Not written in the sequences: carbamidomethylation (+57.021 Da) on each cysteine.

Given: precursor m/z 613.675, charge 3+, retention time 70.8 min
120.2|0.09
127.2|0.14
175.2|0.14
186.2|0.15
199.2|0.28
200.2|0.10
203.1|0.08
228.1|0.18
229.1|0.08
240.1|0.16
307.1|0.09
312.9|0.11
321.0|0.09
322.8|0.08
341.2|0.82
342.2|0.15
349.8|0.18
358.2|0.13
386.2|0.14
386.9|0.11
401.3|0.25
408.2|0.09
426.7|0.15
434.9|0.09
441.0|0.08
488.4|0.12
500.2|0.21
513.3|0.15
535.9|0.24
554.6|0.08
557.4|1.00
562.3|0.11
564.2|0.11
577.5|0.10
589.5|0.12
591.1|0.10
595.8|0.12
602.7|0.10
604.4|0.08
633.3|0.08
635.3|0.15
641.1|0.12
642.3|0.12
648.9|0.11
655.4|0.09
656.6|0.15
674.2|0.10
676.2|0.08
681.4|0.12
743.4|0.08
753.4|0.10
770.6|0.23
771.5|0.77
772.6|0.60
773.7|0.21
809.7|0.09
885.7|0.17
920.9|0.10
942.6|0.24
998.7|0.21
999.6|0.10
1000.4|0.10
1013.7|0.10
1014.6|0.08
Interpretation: (+43.01)-KLLDQGQAGDNVGVLLR [0.50] / K(+43.01)LLDQGQAGDNVGVLLR [0.35]
Positional isomers that this scan does not fully resolve.
Ion assignments, assuming the first: 175.2 (y1 +R), 401.3 (y3 +LL), 500.2 (y4 +V), 557.4 (y5 +G), 656.6 (y6 +V), 770.6 (y7 +N), 885.7 (y8 +D), 942.6 (y9 +G), 1013.7 (y10 +A), 513.3 (b4), 349.8 (b6 2+ +QG), 681.4 (b6-NH3), 1014.6 (y10 13C)

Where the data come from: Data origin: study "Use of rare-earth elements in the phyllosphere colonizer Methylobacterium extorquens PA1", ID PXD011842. Source organism: Methylorubrum extorquens PA1. Conditions of this sample: strain: PA1; material: bacterial cells. Protease: trypsin. The instrument was Orbitrap Fusion, and the fragmentation method was HCD. Fragment masses are of low resolution, good to about 0.5 m/z.